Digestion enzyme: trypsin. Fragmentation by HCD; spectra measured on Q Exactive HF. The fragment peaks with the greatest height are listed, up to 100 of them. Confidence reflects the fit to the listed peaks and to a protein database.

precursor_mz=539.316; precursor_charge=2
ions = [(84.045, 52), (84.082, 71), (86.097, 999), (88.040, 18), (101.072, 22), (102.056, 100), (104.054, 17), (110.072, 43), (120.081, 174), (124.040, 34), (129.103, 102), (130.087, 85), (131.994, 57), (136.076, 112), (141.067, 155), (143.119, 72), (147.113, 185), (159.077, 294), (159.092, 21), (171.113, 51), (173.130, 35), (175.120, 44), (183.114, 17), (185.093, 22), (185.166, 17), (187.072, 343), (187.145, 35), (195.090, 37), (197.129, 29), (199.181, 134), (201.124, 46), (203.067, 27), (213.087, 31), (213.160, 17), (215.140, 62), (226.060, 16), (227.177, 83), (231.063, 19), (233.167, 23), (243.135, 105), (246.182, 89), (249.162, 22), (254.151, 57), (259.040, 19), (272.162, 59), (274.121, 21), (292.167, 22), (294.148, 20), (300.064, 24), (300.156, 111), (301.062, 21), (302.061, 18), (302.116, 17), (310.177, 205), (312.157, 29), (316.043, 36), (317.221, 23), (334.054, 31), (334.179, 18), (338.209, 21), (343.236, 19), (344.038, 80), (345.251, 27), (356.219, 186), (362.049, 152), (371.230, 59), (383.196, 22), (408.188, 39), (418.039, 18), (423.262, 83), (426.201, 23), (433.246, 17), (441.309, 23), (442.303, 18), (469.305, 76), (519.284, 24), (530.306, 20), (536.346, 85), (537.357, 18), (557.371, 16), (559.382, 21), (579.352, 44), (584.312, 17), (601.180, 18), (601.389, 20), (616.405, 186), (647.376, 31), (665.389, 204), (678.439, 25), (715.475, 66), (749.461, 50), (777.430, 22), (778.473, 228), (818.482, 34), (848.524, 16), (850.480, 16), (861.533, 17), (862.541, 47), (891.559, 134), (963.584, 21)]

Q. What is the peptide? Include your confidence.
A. GELLELLYK
Reliability: firm, 99%

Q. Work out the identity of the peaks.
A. 147.11 y1, 310.18 y2, 423.26 y3, 536.35 y4, 665.39 y5, 778.47 y6, 891.56 y7, 187.07 b2, 300.16 b3, 129.10 y1-H2O, 130.09 y1-NH3, 292.17 y2-H2O, 647.38 y5-H2O, 159.08 a2, 272.16 a3, 530.31 precursor-H2O^2, 199.18 internal LL-CO, 215.14 internal EL-CO, 227.18 internal LL, 243.14 internal EL, 338.21 internal ELL-H2O, 356.22 internal ELL, 469.31 internal LLEL, 519.28 internal ELLY, 84.05 imm(E-H2O), 84.08 imm(K-NH3), 86.10 imm(L/I), 102.06 imm(E), 136.08 imm(Y)